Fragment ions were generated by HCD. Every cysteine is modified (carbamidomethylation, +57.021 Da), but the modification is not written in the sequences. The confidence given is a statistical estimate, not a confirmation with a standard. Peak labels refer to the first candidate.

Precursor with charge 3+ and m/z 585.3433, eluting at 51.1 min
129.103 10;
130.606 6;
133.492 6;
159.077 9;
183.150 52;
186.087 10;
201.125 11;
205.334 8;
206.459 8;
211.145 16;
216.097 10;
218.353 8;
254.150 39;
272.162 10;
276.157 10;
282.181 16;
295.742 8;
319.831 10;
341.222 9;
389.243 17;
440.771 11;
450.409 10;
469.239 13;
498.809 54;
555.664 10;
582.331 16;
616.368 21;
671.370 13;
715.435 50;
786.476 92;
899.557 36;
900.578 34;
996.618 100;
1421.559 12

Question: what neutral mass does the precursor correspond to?
1753.008 Da, calculated as (m/z − 1.00728) × 3.

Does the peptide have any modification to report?
None to report.

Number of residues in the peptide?
17 residues.

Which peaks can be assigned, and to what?
276.157 y2, 389.243 y3, 616.368 y5, 715.435 y6, 786.476 y7, 899.557 y8, 996.618 y9, 498.809 y9(2+), 159.077 b2, 272.162 b3, 671.370 b7, 129.103 y1-18, 254.150 b3-18, 582.331 b6-18, 183.150 int. PL-28, 186.087 int. NA, 201.125 int. SI, 211.145 int. PL, 216.097 int. TN, 282.181 int. PLA, 341.222 int. NLL

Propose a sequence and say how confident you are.
ASILTNASPLAVNLLEK
Confidence: firm, 99%